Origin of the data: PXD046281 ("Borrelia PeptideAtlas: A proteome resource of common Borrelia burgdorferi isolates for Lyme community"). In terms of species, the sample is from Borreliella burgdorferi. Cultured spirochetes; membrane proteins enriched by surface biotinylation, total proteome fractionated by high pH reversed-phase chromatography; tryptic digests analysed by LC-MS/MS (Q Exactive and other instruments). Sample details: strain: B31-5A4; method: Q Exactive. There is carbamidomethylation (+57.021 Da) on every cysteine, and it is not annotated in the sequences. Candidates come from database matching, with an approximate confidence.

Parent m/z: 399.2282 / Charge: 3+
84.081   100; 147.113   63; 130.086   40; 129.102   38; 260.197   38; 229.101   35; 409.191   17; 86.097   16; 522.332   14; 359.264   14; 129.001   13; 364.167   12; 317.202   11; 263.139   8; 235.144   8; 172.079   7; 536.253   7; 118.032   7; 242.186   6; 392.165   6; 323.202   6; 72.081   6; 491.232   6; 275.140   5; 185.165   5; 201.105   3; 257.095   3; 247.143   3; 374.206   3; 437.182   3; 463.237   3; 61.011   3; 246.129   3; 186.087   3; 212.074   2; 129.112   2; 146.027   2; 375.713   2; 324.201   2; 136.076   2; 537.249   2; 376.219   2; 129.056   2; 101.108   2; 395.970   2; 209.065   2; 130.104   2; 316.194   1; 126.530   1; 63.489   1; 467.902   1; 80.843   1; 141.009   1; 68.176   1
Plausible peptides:
#1 (ac)-EKLFNYVIK - high
Mods: acetylation on the N-terminus
Molecular formula: C58H90N12O15
Precursor mass error: -1.7 ppm
Matched intensity: 62%
Cleavages seen: 4 of 8
Measured neutral mass: 1194.663 Da
What each peak is:
84.081   100 "imm(K-NH3)"; 147.113   63 "y_1"; 130.086   40 "y_1-NH3"; 129.102   38 "y_1-H2O"; 260.197   38 "y_2"; 229.101   35 "?"; 409.191   17 "?"; 86.097   16 "imm(L/I)"; 522.332   14 "y_4"; 359.264   14 "y_3"; 129.001   13 "?"; 364.167   12 "?"; 317.202   11 "?"; 263.139   8 "?"; 235.144   8 "?"; 172.079   7 "?"; 536.253   7 "?"; 118.032   7 "?"; 242.186   6 "y_2-H2O"; 392.165   6 "?"; 323.202   6 "?"; 72.081   6 "imm(V)"; 491.232   6 "?"; 275.140   5 "?"; 185.165   5 "?"; 201.105   3 "?"; 257.095   3 "?"; 247.143   3 "?"; 374.206   3 "?"; 437.182   3 "?"; 463.237   3 "?"; 61.011   3 "?"; 246.129   3 "?"; 186.087   3 "?"; 212.074   2 "?"; 129.112   2 "?"; 146.027   2 "?"; 375.713   2 "?"; 324.201   2 "?"; 136.076   2 "imm(Y)"; 537.249   2 "?"; 376.219   2 "int YVI"; 129.056   2 "?"; 101.108   2 "imm(K)"; 395.970   2 "?"; 209.065   2 "?"; 130.104   2 "y_1-H2O isotope"; 316.194   1 "?"; 126.530   1 "?"; 63.489   1 "?"; 467.902   1 "?"; 80.843   1 "?"; 141.009   1 "?"; 68.176   1 "?"